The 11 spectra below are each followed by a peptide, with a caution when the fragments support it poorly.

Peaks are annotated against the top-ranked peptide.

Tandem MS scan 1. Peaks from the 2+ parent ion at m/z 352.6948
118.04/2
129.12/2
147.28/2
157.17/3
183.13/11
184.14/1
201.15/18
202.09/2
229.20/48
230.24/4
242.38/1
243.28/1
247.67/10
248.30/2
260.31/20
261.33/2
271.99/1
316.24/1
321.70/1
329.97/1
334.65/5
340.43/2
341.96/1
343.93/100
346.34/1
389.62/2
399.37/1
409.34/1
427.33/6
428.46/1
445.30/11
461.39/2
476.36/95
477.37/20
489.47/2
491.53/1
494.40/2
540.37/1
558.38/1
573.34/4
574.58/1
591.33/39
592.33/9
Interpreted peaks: none
Match: no confident match

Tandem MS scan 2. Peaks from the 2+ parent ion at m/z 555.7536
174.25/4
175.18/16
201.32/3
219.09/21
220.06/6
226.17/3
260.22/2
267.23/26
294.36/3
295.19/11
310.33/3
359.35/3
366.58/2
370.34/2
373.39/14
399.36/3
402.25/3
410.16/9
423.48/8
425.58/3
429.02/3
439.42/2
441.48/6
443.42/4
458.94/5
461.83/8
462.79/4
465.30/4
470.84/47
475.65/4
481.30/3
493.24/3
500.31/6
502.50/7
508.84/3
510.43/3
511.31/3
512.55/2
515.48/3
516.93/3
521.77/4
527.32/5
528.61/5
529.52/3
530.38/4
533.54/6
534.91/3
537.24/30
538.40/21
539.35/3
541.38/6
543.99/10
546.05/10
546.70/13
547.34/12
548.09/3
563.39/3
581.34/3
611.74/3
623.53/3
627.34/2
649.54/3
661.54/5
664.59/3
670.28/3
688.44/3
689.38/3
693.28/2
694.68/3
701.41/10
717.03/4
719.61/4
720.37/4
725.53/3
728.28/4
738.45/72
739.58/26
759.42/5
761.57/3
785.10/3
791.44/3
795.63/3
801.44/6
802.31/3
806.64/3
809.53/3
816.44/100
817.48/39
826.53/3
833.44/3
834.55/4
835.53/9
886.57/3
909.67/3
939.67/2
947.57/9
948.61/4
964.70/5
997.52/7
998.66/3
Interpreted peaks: 701.41 [y5+], 816.44 [y6+ +D], 947.57 [y7+ +M], 295.19 [b2+ +YM], 410.16 [b3+ +D], 670.28 [b5+ +FI], 801.44 [b6+ +M], 537.24 [y4-NH3+], 267.23 [a2+], 546.70 [p-H2O++], 802.31 [b6+ isotope], 817.48 [y6+ isotope], 948.61 [y7+ isotope]
Match: YMDFIMYK
Assignment confidence: toss-up

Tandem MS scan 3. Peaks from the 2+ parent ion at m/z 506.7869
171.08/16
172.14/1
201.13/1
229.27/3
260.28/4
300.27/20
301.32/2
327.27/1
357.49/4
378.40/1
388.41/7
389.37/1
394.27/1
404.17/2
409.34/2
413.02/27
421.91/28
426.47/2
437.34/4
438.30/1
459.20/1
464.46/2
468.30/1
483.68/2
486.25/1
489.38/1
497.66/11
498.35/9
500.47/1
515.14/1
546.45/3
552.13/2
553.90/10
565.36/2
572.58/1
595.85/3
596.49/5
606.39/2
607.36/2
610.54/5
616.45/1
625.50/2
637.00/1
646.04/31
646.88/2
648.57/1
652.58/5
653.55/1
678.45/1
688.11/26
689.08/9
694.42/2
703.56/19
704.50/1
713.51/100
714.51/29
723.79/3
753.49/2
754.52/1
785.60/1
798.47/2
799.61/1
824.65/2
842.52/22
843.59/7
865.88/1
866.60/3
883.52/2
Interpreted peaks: 260.28 [y2+ +LK], 388.41 [y3+ +Q], 713.51 [y6+ +PDI], 357.49 [y6++], 842.52 [y7+ +E], 421.91 [y7++], 171.08 [b2+ +GI], 300.27 [b3+ +E], 625.50 [b6+ +PDI], 866.60 [b8+ +QL], 413.02 [y7-H2O++], 497.66 [p-H2O++], 389.37 [y3+ isotope], 714.51 [y6+ isotope], 843.59 [y7+ isotope]
Match: GIEPDIQLK
Assignment confidence: likely

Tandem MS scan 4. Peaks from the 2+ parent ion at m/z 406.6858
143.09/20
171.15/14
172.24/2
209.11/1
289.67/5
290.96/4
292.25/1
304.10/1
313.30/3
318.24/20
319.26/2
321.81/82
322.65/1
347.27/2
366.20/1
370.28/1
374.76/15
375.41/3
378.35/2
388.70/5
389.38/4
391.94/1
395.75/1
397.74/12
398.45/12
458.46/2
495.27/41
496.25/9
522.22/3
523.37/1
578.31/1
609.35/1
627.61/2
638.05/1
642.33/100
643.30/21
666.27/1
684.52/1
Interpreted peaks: none
Match: unassigned

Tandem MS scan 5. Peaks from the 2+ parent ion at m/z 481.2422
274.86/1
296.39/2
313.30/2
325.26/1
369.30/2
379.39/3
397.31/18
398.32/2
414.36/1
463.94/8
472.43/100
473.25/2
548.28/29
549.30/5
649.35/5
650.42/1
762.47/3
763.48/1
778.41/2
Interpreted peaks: 548.28 [y4+], 649.35 [y5+ +T], 762.47 [y6+ +L], 313.30 [b3+ +QAL], 414.36 [b4+ +T], 397.31 [b4-NH3+], 472.43 [p-H2O++], 398.32 [b4-NH3+ isotope], 549.30 [y4+ isotope], 650.42 [y5+ isotope], 763.48 [y6+ isotope]
Match: QALTPM[Oxidation]ER
Assignment confidence: likely

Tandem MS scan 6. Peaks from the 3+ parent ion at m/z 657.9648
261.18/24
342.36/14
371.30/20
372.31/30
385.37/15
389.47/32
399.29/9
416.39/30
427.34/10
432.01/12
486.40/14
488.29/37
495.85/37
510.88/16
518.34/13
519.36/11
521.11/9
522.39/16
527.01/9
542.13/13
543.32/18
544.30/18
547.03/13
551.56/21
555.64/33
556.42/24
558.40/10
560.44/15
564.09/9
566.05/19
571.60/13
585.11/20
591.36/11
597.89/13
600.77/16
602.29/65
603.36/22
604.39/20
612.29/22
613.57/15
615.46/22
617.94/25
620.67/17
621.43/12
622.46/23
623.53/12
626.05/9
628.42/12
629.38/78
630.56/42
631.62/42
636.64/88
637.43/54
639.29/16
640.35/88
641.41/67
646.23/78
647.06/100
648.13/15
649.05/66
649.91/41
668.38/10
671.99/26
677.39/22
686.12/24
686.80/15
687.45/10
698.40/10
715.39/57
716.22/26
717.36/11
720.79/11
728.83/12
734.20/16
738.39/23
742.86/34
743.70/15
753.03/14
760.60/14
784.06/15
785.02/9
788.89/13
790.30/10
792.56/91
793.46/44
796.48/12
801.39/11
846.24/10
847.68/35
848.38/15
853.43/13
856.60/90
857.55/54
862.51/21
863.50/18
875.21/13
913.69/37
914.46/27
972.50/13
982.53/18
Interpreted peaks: none
Match: no peptide assigned

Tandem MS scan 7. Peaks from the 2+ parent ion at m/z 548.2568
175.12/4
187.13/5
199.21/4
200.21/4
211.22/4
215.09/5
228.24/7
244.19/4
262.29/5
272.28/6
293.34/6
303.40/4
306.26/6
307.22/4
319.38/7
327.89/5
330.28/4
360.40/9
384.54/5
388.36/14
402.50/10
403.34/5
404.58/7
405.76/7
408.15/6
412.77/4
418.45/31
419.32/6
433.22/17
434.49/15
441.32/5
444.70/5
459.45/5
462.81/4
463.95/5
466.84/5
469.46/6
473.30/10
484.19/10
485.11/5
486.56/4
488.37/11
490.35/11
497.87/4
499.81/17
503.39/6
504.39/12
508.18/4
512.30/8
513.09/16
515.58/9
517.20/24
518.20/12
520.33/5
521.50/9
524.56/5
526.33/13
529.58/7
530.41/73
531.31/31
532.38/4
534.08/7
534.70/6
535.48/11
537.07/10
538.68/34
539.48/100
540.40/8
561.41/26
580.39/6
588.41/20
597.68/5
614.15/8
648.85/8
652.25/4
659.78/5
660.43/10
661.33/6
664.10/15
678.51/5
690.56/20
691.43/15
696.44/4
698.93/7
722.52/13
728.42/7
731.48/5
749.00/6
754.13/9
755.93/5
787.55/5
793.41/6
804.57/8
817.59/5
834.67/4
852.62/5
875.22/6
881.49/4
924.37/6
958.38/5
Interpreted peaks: 175.12 [y1+ +R], 262.29 [y2+ +S], 319.38 [y3+ +G], 433.22 [y4+ +N], 561.41 [y5+ +Q], 690.56 [y6+ +E], 402.50 [y7++ +I], 484.19 [y8++ +Y], 293.34 [b2+ +EY], 535.48 [b4+ +IE], 388.36 [b3-H2O+], 539.48 [p-H2O++]
Match: EYIEQNGSR
Assignment confidence: near certain

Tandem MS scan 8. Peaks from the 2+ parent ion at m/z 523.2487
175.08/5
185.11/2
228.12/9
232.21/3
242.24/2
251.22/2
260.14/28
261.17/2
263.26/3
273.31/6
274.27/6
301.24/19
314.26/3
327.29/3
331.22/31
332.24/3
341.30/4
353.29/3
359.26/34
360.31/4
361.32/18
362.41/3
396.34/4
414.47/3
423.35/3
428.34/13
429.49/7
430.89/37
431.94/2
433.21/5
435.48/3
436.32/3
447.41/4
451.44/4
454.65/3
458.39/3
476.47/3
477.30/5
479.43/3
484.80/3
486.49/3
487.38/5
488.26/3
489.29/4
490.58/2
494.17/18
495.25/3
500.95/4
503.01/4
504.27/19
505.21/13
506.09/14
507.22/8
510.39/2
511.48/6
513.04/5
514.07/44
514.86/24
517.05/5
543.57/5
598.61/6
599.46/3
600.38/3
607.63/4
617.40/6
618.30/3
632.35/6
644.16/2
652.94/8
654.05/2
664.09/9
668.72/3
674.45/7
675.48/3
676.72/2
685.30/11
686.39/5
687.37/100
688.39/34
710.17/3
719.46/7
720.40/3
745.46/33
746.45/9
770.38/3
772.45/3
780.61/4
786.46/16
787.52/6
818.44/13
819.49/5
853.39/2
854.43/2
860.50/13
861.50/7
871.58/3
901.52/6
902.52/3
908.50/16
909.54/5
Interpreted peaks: 175.08 [y1+ +R], 274.27 [y2+ +V], 361.32 [y3+ +S], 687.37 [y5+ +YY], 786.46 [y6+ +V], 901.52 [y7+ +D], 260.14 [b3+ +SGD], 359.26 [b4+ +V], 685.30 [b6+ +YY], 772.45 [b7+ +S], 504.27 [b5-H2O+], 853.39 [b8-H2O+], 232.21 [a3+], 331.22 [a4+], 514.07 [p-H2O++], 360.31 [b4+ isotope], 362.41 [y3+ isotope], 686.39 [b6+ isotope], 688.39 [y5+ isotope], 787.52 [y6+ isotope], 902.52 [y7+ isotope]
Match: SGDVYYSVR
Assignment confidence: likely

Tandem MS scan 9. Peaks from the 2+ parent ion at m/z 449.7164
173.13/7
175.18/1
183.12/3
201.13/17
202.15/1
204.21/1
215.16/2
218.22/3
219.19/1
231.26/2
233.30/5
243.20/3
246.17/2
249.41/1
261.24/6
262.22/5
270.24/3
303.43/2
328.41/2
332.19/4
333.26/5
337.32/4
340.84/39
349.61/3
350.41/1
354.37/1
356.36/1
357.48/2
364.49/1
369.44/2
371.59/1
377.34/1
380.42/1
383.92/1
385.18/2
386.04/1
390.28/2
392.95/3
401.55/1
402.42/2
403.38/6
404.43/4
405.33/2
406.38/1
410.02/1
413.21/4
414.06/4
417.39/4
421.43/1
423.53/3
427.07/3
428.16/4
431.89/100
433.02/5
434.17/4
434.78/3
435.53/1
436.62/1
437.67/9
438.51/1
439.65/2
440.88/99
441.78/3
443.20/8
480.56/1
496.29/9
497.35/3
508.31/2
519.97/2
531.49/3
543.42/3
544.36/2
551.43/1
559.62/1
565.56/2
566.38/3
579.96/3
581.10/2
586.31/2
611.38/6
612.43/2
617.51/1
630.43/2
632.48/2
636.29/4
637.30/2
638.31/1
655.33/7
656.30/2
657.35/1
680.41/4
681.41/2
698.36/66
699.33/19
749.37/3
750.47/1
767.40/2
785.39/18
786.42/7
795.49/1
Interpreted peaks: 333.26 [y3+ +SAR], 496.29 [y4+ +Y], 611.38 [y5+ +D], 698.36 [y6+ +S], 785.39 [y7+ +S], 201.13 [b2+ +IS], 403.38 [b4+ +SD], 566.38 [b5+ +Y], 680.41 [y6-H2O+], 340.84 [y6-H2O++], 183.12 [b2-H2O+], 270.24 [b3-H2O+], 173.13 [a2+], 440.88 [p-H2O++], 497.35 [y4+ isotope], 612.43 [y5+ isotope], 681.41 [y6-H2O+ isotope], 699.33 [y6+ isotope], 786.42 [y7+ isotope]
Match: ISSDYSAR
Assignment confidence: near certain

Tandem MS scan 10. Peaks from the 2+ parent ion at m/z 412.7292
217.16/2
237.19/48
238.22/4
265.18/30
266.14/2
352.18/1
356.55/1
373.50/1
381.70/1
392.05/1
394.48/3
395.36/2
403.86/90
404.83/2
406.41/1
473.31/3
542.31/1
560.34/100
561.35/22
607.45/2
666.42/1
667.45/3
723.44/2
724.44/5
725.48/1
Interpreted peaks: 473.31 [y4+], 560.34 [y5+ +S], 723.44 [y6+ +Y], 265.18 [b2+ +TY], 352.18 [b3+ +S], 237.19 [a2+], 403.86 [p-H2O++], 561.35 [y5+ isotope]
Match: TYSVNIK
Assignment confidence: toss-up

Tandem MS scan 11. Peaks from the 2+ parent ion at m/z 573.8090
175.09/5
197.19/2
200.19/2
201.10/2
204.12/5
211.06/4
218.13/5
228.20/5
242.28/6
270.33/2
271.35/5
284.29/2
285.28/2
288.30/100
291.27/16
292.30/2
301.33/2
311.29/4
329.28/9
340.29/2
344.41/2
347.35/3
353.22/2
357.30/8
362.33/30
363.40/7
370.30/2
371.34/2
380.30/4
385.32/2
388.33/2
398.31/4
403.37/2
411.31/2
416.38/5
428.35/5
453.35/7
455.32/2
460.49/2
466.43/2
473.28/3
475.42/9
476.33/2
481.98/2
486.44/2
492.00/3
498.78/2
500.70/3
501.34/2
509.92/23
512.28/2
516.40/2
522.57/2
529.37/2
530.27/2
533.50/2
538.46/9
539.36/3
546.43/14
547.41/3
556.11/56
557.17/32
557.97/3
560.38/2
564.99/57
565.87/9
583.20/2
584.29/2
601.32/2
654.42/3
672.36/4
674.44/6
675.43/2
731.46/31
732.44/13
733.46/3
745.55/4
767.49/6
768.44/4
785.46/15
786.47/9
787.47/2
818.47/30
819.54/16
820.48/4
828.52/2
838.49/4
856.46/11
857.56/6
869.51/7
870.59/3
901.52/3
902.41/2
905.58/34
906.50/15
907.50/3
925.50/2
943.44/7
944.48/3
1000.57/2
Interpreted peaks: none
Match: not identified

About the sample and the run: Species in the dataset: Bathymodiolus thermophilus and Bathymodiolus azoricus. Conditions of this sample: material: gill tissue. Digested with trypsin. Fragment tolerance: 0.5 m/z.